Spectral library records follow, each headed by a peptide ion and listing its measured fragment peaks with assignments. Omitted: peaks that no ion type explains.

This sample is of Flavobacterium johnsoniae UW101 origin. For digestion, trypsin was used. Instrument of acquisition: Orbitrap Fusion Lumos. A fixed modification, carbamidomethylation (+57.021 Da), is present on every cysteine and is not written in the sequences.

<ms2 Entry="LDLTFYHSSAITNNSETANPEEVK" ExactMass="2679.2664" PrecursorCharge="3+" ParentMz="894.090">
<mz>201.12 216.10 227.10 229.09 229.12 246.18 301.13 356.14 357.21 448.20 455.21 486.25 601.32 715.36 786.39 887.44 890.43 959.45 977.46 1016.48 1046.48 1103.52 1117.52 1135.53 1217.56 1248.62</mz>
<height>20 13 12 7 27 22 9 62 15 11 20 10 100 42 34 49 21 10 16 30 18 34 36 40 12 25</height>
<ann>"a2" "int TN" "int PE" "int NN" "b2" "y2" "int YH" "int PEE" "y3-H2O" "int FYH" "int PEEV" "y4-H2O" "y5" "y6" "y7" "y8" "b7" "b8-H2O" "b8" "y9" "b9-H2O" "y10" "b10-H2O" "b10" "y11" "b11"</ann>
</ms2>
Reliability: 99%

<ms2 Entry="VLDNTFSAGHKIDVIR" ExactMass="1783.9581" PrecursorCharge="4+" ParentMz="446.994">
<mz>159.08 167.09 175.12 185.16 188.10 195.09 198.09 201.12 202.08 213.16 216.10 229.12 230.08 266.12 266.16 271.18 288.20 313.11 323.18 328.19 331.12 343.16 353.16 365.88 372.24 387.27 394.22 440.77 442.23 444.21 469.28 485.27 502.30 504.80 525.26 539.31 543.28 548.31 612.84 613.34 615.38 621.85 663.37 672.37 720.39 720.88 726.45 729.39 743.47 777.90 778.40 786.91 880.53 937.55 1008.59 1095.62 1242.69</mz>
<height>3 11 28 47 3 18 5 9 4 14 10 9 17 6 8 6 8 18 4 11 15 4 12 3 4 50 4 30 6 5 23 3 39 25 11 7 14 100 5 5 89 35 6 15 5 7 5 8 98 3 8 13 16 28 12 18 4</height>
<ann>"int SA" "int GH-CO" "y1" "a2" "int NT-CO" "int GH" "int NT-H2O" "int LD-CO" "int DN-CO" "b2" "int NT" "int LD" "int DN" "int AGH" "int HK" "y2-NH3" "y2" "int DNT-H2O" "int GHK" "b3" "int DNT" "int LDN" "int SAGH" "y10(3+)" "y6(2+)" "y3" "int AGHK" "y7(2+)" "b4" "int LDNT" "y8(2+)" "y4-NH3" "y4" "y9(2+)" "b5-H2O" "y10-H2O(2+)" "b5" "y10(2+)" "y11-H2O(2+)" "y11-H2O(2+) iso1" "y5" "y11(2+)" "y12-H2O(2+)" "y12(2+)" "y13-H2O(2+)" "y13-NH3(2+)" "y6-NH3" "y13(2+)" "y6" "y14-H2O(2+)" "y14-NH3(2+)" "y14(2+)" "y7" "y8" "y9" "y10" "y11"</ann>
</ms2>
Reliability: 99%

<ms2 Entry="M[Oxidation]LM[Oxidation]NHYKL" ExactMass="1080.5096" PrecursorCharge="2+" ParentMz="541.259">
<mz>110.07 132.10 136.07 197.13 233.13 243.17 260.20 261.13 344.16 399.14 408.16 415.17 423.26 429.22 509.26 522.20 560.32 562.21 595.26 631.27 659.26 674.36 757.40 758.32 821.39 870.48 934.47</mz>
<height>13 13 37 11 100 8 50 27 16 14 8 7 16 7 40 7 11 20 20 7 27 11 27 16 36 7 17</height>
<ann>"imm H" "y1" "imm Y" "b2-CH4SO" "a2" "y2-NH3" "y2" "b2" "b3-CH4SO" "int M[Oxidation]NH" "b3" "int NHY" "y3" "int HYK" "precursor-CH4SO(2+)" "b4" "y4" "int M[Oxidation]NHY" "b5-CH4SO" "a5" "b5" "y5" "y6-CH4SO" "b6-CH4SO" "y6" "y7-CH4SO" "y7"</ann>
</ms2>
Reliability: 99%

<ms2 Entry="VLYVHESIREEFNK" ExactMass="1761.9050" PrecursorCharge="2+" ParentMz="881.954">
<mz>147.11 185.16 209.14 213.16 235.14 237.13 239.11 244.13 249.10 249.16 261.15 263.14 267.11 277.15 354.14 366.17 376.22 400.20 408.22 447.29 475.29 537.26 584.35 612.35 635.81 636.30 644.81 666.30 678.35 694.35 741.39 775.88 805.38 808.90 822.40 832.42 935.49 1004.51 1005.49 1022.52 1133.55 1134.54 1151.56 1270.60 1271.59 1288.62 1327.68 1355.68 1370.66 1387.68 1474.75 1502.75 1533.73 1550.75</mz>
<height>9 53 6 82 18 14 4 3 5 7 14 3 17 8 3 8 51 10 8 6 6 4 7 6 5 15 42 5 5 12 8 14 5 6 15 9 8 10 15 51 11 27 73 8 25 100 6 7 5 28 6 4 5 20</height>
<ann>"y1" "a2" "int VH-CO" "b2" "int YV-CO" "int VH" "int HE-CO" "y2-NH3" "int HE-H2O" "int LY-CO" "y2" "int YV" "int HE" "int LY" "int HES" "int VHE" "b3" "int YVH" "y3" "a4" "b4" "y4" "a5" "b5" "y10-H2O(2+)" "y10-NH3(2+)" "y10(2+)" "y5" "b11(2+)" "y11(2+)" "b6" "y12(2+)" "y6-NH3" "b13(2+)" "y6" "y13(2+)" "y7" "y8-H2O" "y8-NH3" "y8" "y9-H2O" "y9-NH3" "y9" "y10-H2O" "y10-NH3" "y10" "a11" "b11" "y11-NH3" "y11" "a12" "b12" "y12-NH3" "y12"</ann>
</ms2>
Reliability: 99%

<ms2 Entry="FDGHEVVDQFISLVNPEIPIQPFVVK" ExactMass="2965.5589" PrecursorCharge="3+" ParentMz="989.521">
<mz>173.13 183.11 183.15 199.11 201.12 211.14 212.10 214.12 217.13 227.10 228.17 244.09 245.13 246.18 339.20 340.18 341.14 343.16 344.19 345.25 373.18 391.16 429.19 437.24 443.26 454.23 457.18 464.29 514.22 558.23 583.32 586.22 587.76 589.37 657.29 667.28 678.38 678.81 679.31 682.39 685.29 687.82 700.40 717.42 756.36 766.34 784.36 830.51 899.38 910.53 927.56 999.45 1009.43 1010.43 1027.44 1040.64 1146.51 1156.50 1157.49 1169.68 1174.51 1266.74 1287.59 1288.59 1356.62 1374.62 1380.78 1381.78 1469.69 1487.71 1488.71 1586.77</mz>
<height>7 5 11 7 10 10 13 4 3 38 4 8 10 7 40 13 14 4 29 5 3 6 7 3 12 6 7 4 12 3 9 22 9 63 9 3 7 6 6 19 32 7 15 7 5 4 33 3 21 3 100 4 4 4 66 14 8 6 5 5 50 34 7 8 20 9 11 13 6 4 4 4</height>
<ann>"y3(2+)" "int IS-H2O" "int IP-CO" "int PE-CO" "int IS" "int IP" "int NP" "int VN" "int PF-CO" "int PE" "y2-H2O" "int DQ" "int PF" "y2" "int PIQ" "int PEI" "int NPE" "int VDQ" "int PFV" "y3" "int QPF" "int DQF" "a4" "int PEIP" "int PFVV" "int NPEI" "b4" "y8(2+)" "b9(2+)" "a5" "int PIQPF" "b5" "b10(2+)" "y5" "a6" "b6-H2O" "int PEIPIQ" "b12-H2O(2+)" "b12-H2O(2+) iso1" "int PIQPFV" "b6" "b12(2+)" "y6-NH3" "y6" "a7" "b7-H2O" "b7" "y7" "b8" "y8-NH3" "y8" "a9" "b9-H2O" "b9-H2O iso1" "b9" "y9" "a10" "b10-H2O" "b10-NH3" "y10" "b10" "y11" "b11" "b11 iso1" "b12-H2O" "b12" "y12" "y12 iso1" "b13-H2O" "b13" "b13 iso1" "b14"</ann>
</ms2>
Reliability: 99%

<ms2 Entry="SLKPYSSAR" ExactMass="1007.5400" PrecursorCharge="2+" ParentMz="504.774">
<mz>136.07 173.13 175.12 201.12 242.18 333.19 340.67 348.15 395.71 396.20 404.72 420.22 583.28 662.32 663.31 680.33 808.43</mz>
<height>8 12 4 2 3 1 3 1 2 3 10 2 5 2 4 100 7</height>
<ann>"imm Y" "a2" "y1" "b2" "int LK" "y3" "y6(2+)" "int PYS" "y7-H2O(2+)" "y7-NH3(2+)" "y7(2+)" "y4" "y5" "y6-H2O" "y6-NH3" "y6" "y7"</ann>
</ms2>
Reliability: 99%